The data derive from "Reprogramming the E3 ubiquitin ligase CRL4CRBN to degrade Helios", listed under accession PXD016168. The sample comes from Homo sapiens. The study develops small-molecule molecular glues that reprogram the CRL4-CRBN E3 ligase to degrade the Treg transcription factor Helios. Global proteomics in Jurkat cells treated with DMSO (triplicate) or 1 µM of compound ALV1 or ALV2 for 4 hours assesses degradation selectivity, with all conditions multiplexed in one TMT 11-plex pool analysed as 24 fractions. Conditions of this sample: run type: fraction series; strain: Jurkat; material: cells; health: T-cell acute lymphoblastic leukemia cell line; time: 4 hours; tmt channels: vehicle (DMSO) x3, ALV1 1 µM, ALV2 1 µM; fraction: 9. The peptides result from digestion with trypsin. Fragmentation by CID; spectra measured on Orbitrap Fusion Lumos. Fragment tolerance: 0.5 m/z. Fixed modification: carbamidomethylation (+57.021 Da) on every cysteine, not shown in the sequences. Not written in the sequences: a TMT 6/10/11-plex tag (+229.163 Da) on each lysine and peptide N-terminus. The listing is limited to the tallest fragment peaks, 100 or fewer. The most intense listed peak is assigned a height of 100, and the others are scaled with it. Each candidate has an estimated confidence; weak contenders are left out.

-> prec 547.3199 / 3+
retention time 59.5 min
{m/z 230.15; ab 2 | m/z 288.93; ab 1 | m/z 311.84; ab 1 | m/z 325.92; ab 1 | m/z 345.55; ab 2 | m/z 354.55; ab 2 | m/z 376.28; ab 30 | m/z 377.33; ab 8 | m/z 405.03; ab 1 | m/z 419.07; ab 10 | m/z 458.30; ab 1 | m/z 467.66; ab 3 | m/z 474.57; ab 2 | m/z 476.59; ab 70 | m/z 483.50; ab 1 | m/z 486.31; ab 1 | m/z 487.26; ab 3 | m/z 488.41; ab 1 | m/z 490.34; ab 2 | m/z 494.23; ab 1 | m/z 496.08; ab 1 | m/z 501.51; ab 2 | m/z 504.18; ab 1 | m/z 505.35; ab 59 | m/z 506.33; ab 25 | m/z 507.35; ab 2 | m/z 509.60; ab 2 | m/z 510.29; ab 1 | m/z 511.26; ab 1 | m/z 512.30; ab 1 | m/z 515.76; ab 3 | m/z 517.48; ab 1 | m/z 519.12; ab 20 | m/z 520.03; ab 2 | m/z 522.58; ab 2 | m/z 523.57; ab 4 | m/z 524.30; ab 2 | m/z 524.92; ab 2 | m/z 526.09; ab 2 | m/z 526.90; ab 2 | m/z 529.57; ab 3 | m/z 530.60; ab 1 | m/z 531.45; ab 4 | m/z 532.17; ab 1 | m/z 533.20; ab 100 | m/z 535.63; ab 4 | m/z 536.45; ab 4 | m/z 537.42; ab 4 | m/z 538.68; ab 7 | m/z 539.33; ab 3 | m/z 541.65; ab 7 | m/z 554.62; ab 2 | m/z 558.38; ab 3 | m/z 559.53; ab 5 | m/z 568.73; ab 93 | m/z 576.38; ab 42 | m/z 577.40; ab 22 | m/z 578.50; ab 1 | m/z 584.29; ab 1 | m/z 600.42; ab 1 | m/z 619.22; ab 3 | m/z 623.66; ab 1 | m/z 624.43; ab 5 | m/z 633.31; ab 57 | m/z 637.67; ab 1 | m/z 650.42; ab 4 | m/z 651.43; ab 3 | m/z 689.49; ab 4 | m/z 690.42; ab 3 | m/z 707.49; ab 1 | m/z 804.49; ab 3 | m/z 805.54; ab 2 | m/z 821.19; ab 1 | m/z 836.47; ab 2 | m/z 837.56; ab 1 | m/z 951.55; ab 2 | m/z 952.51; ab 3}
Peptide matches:
1. HGLIGEDLAEK - 99%
Modifications: only the fixed ones; Formula: C67[13C]8H124N16[15N]2O22; Calculated monoisotopic mass: 1638.9347 Da; Protein match: Microtubule-actin cross-linking factor 1, isoforms 1/2/3/4/5 (MACF1, Q9UPN3); Residues: 2529-2539; Neutral mass: 1638.938 Da; Residues the ladder does not order: H1-I4, G5-E6
What each peak is: y1+ 376.28, y1+ M+1 377.33, b6++ 419.07, b7++ 476.59, y2+ 505.35, y2+ M+1 506.33, b8++ 533.20, y3-H2O+ 558.38, b9++ 568.73, y3+ 576.38, y3+ M+1 577.40, b10++ 633.31, b4+ 650.42, y5+ 804.49, b7+ 951.55